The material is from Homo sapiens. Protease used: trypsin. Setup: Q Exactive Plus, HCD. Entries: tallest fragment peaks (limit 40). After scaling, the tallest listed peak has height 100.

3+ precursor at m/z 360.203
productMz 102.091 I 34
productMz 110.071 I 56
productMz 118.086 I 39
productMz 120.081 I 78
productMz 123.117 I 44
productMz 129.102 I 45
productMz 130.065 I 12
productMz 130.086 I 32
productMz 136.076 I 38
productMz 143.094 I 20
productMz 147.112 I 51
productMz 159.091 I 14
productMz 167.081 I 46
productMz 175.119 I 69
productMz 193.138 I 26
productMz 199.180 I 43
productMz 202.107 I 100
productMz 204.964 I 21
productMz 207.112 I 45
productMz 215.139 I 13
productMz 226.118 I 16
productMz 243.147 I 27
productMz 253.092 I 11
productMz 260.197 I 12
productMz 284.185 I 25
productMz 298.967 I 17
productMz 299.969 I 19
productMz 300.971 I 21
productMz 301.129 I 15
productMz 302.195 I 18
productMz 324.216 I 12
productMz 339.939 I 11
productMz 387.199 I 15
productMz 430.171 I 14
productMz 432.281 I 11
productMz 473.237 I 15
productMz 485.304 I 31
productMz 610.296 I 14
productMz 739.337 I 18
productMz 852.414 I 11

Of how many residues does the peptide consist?
The peptide is 8 residues long.

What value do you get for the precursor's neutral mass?
1077.587 Da, calculated as (m/z − 1.00728) × 3.

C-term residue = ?
Lysine [K].

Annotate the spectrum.
147.112 = y1, 473.237 = y3, 610.296 = y4, 739.337 = y5, 852.414 = y6, 129.102 = y1-H2O, 130.086 = y1-NH3, 199.180 = a2, 430.171 = internal-EHY, 110.071 = imm H, 136.076 = imm Y

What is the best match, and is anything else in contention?
- ILLEHYYK | 99%